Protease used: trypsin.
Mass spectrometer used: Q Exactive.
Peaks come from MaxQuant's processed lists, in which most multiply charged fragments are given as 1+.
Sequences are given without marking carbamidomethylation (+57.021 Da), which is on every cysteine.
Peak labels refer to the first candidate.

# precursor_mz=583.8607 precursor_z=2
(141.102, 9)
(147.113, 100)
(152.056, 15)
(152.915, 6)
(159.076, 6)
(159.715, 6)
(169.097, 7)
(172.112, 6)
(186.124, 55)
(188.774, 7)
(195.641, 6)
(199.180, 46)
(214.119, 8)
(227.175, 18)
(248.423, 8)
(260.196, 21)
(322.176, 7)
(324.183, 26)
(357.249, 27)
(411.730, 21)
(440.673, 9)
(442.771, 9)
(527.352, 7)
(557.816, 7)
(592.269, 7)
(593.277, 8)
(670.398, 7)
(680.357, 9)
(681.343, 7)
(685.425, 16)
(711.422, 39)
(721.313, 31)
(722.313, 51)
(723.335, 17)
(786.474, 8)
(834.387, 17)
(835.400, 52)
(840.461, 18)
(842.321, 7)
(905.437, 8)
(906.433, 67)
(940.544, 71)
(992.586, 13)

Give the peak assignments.
147.113 (y1), 260.196 (y2), 527.352 (y5), 685.425 (y7), 786.474 (y8), 940.544 (y10), 227.175 (b2), 199.180 (a2)

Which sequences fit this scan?
ILGPTSAPAVLK
Posterior probability: 0.99

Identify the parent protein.
Translation initiation factor eIF2B subunit delta (eif-2bdelta, G5EFF9), residues 510 to 521.

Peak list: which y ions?
y1, y2, y5, y7, y8 and y10.

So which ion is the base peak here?
m/z: 147.113 | Ion: y1 | Description: the last residue (K), charge 1+